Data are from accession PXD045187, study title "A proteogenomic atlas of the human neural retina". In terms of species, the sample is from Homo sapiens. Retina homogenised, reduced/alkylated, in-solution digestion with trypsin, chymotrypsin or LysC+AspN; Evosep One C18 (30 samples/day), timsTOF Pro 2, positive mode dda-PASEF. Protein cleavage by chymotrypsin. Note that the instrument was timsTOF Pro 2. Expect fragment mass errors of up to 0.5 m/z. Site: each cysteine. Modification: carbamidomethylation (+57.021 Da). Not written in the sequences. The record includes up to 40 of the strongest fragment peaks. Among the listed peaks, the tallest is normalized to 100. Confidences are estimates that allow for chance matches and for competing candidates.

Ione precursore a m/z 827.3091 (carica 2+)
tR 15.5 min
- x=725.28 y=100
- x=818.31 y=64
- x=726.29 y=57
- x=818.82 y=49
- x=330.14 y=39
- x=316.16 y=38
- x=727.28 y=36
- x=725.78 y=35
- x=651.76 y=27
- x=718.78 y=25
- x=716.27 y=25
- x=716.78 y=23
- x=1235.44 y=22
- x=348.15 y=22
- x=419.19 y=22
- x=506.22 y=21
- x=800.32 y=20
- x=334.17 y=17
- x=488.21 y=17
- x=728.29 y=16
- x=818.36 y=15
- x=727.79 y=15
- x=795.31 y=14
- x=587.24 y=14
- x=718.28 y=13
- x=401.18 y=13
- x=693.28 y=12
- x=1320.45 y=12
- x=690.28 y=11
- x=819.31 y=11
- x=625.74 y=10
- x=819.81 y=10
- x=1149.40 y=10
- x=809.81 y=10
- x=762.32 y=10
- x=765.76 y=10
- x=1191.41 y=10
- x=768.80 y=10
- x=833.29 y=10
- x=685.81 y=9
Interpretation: EAM(ox)ASSNM(ox)HEAEEW
Posterior probability: 0.99
Matched intensity: 49%
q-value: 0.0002
Taxon: Homo sapiens
Measured neutral mass: 1652.604 Da
Residues whose order the peaks leave open: E1-M3, S6-M8, H9-A11
Annotation:
* 334.17 = y2 +EW
* 800.32 = y6
* 1235.44 = y10
* 348.15 = b3 +EAM(ox)
* 419.19 = b4 +A
* 506.22 = b5 +S
* 1191.41 = b11
* 1320.45 = b12 +E
* 725.28 = b13++ +E
* 316.16 = y2-H2O
* 718.28 = y12-H2O++
* 330.14 = b3-H2O
* 401.18 = b4-H2O
* 488.21 = b5-H2O
* 690.28 = b7-NH3
* 818.31 = parent-H2O++